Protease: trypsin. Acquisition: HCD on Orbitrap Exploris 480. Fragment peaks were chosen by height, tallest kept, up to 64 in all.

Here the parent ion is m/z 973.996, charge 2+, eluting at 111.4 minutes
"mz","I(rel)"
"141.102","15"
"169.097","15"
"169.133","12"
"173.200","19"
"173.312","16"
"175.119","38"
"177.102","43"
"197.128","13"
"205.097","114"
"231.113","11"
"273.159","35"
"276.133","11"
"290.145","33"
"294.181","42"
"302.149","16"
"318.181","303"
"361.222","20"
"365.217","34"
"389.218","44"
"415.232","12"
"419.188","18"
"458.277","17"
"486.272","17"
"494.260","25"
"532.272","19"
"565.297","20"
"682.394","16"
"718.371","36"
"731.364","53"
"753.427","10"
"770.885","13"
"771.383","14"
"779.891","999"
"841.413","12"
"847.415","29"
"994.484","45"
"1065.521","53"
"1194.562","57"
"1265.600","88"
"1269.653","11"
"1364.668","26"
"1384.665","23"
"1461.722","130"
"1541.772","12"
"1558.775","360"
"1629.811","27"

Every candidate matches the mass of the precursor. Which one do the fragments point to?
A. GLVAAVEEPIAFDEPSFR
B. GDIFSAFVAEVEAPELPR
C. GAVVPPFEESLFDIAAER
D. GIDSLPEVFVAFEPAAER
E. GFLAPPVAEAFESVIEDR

E
Matches (b and y ions) = 1 for A, 3 for B, 1 for C, 4 for D and 22 for E.

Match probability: 0.99
Ion assignments: {"141.102": "AP-CO internal", "169.097": "AP internal", "169.133": "PV-CO internal", "175.119": "y1", "177.102": "a2", "197.128": "PV internal", "205.097": "b2", "290.145": "y2", "294.181": "PPV internal", "318.181": "b3", "361.222": "a4", "365.217": "APPV internal", "389.218": "b4", "419.188": "y3", "458.277": "a5", "486.272": "b5", "494.260": "PPVAE internal", "532.272": "y4", "565.297": "PPVAEA internal", "682.394": "b7", "718.371": "y6", "731.364": "y13^2", "753.427": "b8", "770.885": "y14-H2O^2", "771.383": "y14-NH3^2", "779.891": "y14^2", "847.415": "y7", "994.484": "y8", "1065.521": "y9", "1194.562": "y10", "1265.600": "y11", "1364.668": "y12", "1461.722": "y13", "1558.775": "y14", "1629.811": "y15"}